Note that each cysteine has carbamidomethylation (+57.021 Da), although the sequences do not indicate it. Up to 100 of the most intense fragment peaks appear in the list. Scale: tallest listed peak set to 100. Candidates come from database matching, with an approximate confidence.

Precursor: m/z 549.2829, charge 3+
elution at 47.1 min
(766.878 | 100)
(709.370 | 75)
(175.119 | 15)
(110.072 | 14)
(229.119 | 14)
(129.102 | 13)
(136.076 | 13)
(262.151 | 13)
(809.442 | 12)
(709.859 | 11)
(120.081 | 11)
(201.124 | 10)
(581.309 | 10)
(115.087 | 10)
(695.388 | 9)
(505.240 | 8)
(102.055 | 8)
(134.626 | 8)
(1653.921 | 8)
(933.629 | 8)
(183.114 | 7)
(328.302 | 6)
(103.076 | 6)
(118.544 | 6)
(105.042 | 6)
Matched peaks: 175.119 (y1 +R), 262.151 (y2 +S), 505.240 (y4 +NE), 709.370 (y11++), 766.878 (y12++ +D), 229.119 (b2 +ID), 201.124 (a2), 102.055 (imm(E))
Assignment: IDLERLQCLNESR [0.90]
Modified residues: only the fixed ones | Calculated monoisotopic mass: 1644.8254 Da | Intensity explained: 61% | Backbone bonds with an ion: 5 of 12 | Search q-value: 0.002 | Protein: PITH domain-containing protein 1 (PITHD1, Q9GZP4) | Position in protein: 35-47

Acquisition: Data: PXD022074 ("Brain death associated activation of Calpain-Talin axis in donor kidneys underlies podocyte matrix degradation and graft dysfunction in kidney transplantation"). Taxonomy: Homo sapiens. Conditions of this sample: run type: fraction series; material: kidney cortex biopsy, pooled; fraction: gel slice 19. The proteins had been digested by trypsin. MS instrument: Q Exactive HF.